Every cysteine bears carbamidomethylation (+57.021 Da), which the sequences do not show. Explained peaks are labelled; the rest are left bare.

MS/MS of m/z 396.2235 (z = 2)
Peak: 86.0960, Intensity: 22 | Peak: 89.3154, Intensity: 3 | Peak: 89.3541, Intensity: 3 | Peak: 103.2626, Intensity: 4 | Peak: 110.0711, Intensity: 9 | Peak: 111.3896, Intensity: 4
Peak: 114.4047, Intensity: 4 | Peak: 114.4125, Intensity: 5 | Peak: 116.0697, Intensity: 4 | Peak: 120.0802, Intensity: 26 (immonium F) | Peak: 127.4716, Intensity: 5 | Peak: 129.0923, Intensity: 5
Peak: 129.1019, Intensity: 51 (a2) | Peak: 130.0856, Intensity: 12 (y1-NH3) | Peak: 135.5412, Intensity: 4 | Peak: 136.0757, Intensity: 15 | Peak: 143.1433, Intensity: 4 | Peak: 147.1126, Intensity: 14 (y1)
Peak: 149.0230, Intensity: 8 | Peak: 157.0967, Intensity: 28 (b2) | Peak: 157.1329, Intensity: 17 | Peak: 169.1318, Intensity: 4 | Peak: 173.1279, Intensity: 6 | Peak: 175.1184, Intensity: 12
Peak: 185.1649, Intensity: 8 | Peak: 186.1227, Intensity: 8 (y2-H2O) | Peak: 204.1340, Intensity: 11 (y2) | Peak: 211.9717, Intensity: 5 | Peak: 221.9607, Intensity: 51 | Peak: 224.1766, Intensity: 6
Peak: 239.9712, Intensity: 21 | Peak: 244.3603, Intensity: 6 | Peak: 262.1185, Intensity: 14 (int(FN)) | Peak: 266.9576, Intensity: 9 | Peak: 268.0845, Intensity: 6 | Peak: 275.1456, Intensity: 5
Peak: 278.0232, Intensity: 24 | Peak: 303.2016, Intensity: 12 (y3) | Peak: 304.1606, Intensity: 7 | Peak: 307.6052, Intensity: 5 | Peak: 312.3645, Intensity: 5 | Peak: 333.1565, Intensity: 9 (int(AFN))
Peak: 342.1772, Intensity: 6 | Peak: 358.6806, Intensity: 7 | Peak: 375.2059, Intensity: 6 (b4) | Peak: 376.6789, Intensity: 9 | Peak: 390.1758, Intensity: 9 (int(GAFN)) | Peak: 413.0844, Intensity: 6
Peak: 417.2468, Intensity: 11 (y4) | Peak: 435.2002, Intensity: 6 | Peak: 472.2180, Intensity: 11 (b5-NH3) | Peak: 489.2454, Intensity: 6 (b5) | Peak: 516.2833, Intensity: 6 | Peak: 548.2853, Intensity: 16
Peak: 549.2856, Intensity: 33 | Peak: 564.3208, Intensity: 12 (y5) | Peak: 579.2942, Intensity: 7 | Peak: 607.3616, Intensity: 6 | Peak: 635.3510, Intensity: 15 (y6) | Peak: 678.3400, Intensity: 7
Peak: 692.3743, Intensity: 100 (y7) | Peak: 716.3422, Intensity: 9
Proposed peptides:
1. VGAFNVGK 99%
Modified residues: none | Molecular formula: C36H58N10O10 | Intensity explained: 46% | Bond coverage: 7 of 7 | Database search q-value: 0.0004 | Species: Mus musculus | Neutral mass: 790.432 Da | Order not fixed by the main ion series: none

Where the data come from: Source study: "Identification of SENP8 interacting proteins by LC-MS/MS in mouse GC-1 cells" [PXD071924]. Source organism: Mus musculus. Experimental condition: strain: GC-1 spermatogonial cell line; material: cell lysate; extract: anti-Flag immunoprecipitation, in-gel digest. Digest: trypsin. Acquisition instrument: Orbitrap Fusion Lumos. The software merged each recognised isotope cluster into one peak at charge 1.